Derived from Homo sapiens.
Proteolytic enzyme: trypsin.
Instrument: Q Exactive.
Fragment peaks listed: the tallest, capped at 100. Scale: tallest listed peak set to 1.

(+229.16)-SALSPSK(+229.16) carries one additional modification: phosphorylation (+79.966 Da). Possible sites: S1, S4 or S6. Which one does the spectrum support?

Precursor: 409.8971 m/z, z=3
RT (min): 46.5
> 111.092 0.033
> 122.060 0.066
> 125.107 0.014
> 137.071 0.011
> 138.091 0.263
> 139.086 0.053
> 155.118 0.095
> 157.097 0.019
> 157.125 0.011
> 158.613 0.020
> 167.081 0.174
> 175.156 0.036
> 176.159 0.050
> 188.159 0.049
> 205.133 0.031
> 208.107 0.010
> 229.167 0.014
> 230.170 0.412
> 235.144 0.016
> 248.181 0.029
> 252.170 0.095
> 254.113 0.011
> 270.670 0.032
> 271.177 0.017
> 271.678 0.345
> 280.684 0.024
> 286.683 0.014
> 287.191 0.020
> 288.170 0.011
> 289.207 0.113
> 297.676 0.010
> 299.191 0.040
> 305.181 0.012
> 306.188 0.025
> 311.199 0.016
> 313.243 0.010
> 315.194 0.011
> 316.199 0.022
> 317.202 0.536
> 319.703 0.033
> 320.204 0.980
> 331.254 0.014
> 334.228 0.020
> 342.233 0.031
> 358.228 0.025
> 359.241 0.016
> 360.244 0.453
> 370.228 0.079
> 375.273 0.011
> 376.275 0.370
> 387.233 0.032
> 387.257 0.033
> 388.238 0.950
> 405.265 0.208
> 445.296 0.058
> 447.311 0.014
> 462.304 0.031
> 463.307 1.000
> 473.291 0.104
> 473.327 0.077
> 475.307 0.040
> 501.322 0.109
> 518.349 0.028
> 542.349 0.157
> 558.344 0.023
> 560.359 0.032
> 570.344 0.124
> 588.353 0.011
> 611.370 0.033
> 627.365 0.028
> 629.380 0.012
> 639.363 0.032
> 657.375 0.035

The modified residue is S4: (+229.16)-SALS(+79.97)PSK(+229.16). ion(s): y3^2 at 280.684, y2 at 463.307 and y3 at 560.359 | fits: S4 | does not fit: S6. Ion(s) b1 at 317.202, b2 at 388.238 and b3 at 501.322: match for S4, no match for S1.

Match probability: 98%
What each peak is:
- y1, 376.275
- y2, 463.307
- y3, 560.359
- y3^2, 280.684
- b1, 317.202
- b2, 388.238
- b3, 501.322
- y2-H2O, 445.296
- y3-H2O, 542.349
- y3-H2O^2, 271.678
- y4-H3PO4, 629.380
- y4-H3PO4^2, 315.194
- b2-H2O, 370.228
- b4-H3PO4, 570.344
- a1, 289.207
- a2, 360.244
- a3, 473.327
- whole tag, 230.170